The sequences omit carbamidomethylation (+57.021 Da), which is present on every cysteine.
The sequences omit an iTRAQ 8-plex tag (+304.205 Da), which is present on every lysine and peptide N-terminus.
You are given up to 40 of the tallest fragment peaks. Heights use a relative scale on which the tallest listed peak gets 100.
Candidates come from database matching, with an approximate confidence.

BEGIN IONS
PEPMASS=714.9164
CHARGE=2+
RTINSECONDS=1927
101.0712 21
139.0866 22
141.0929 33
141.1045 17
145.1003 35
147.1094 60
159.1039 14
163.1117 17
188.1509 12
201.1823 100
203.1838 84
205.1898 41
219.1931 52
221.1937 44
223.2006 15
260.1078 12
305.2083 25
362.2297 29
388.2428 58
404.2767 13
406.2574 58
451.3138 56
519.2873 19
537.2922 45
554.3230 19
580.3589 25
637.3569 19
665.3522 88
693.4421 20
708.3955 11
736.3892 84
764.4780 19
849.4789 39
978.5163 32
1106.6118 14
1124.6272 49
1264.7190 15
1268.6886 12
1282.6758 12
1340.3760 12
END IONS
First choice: TMQALEK
Probability: 0.99
Elemental formula: C48[13C]14H109N15[15N]2O18S
Monoisotopic mass: 1427.8268 Da
Precursor error: -6.0 ppm
Share of listed intensity explained: 42%
Backbone bonds with an ion: 6 of 6
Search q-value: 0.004
Residues whose order the peaks leave open: none
Explained peaks: 101.0712: imm Q | 305.2083: tag ion | 406.2574: b1 | 451.3138: y1 | 519.2873: b2-H2O | 537.2922: b2 | 580.3589: y2 | 637.3569: a3 | 665.3522: b3 | 693.4421: y3 | 708.3955: a4 | 736.3892: b4 | 764.4780: y4 | 849.4789: b5 | 978.5163: b6

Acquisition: The sample was prepared from Capra hircus. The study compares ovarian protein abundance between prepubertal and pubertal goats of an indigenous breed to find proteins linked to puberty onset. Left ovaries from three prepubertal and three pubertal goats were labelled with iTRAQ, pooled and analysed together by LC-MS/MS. The proteins underwent trypsin digestion. What were the spectra measured on? Q Exactive HF.